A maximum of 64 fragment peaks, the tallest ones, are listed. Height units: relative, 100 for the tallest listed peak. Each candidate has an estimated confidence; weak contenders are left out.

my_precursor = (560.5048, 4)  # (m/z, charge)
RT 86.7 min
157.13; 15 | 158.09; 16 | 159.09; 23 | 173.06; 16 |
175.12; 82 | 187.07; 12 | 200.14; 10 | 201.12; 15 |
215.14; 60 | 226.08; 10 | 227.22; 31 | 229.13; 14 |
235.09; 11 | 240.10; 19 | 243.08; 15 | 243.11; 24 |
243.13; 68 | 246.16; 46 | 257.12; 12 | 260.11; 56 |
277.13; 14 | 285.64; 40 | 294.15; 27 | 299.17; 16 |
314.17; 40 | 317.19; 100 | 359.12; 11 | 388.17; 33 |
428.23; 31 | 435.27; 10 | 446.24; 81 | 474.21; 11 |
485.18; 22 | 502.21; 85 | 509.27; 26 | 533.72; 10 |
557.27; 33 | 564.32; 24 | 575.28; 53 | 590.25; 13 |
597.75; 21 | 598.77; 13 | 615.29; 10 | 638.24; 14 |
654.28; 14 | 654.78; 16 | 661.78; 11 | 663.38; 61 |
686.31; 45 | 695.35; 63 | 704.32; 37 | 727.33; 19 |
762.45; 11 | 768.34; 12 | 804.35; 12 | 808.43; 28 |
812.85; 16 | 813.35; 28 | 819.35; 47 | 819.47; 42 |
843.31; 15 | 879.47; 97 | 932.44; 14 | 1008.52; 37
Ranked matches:
- MQQNIGDLEQQLDEEEAAR + a sodium ion in place of a proton (+21.982 Da) (site open) [0.90]
From protein: Myosin-9a isoform X1 (myh9a, A0A8M2BD16) | Observed mass: 2237.990 Da
Peak identities: y1-17 at 158.09 | internal-GD at 173.06 | y1 at 175.12 | y2-17 at 229.13 | b2-17 at 243.08 | internal-QN at 243.11 | y2 at 246.16 | internal-QQ at 257.12 | b2 at 260.11 | y3 at 317.19 | b3 at 388.17 | y4-18 at 428.23 | y4 at 446.24 | a4 at 474.21 | b4-17 at 485.18 | b4 at 502.21 | y5-18 at 557.27 | y5 at 575.28 | b5 at 615.29 | y11-17^2+ at 661.78 | y6-18 at 686.31 | y6 at 704.32 | y14-17^2+ at 804.35 | y14^2+ at 812.85 | y14^2+ M+1 at 813.35 | y7 at 819.35 | y8 at 932.44

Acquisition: This one is from Danio rerio. The study asks how the germline-specific cap-binding protein eIF4E1b stores and represses maternal mRNAs in zebrafish. Interaction partners were identified by anti-GFP immunoprecipitation with mass spectrometry from oocytes and embryos expressing GFP-tagged eIF4E1b or eIF4E1c, with wild-type lysates as bead controls. TMT proteomics of embryo stages and proteomics of mutant gonads were also performed. The enzyme used for digestion was trypsin. Precursors were fragmented using HCD.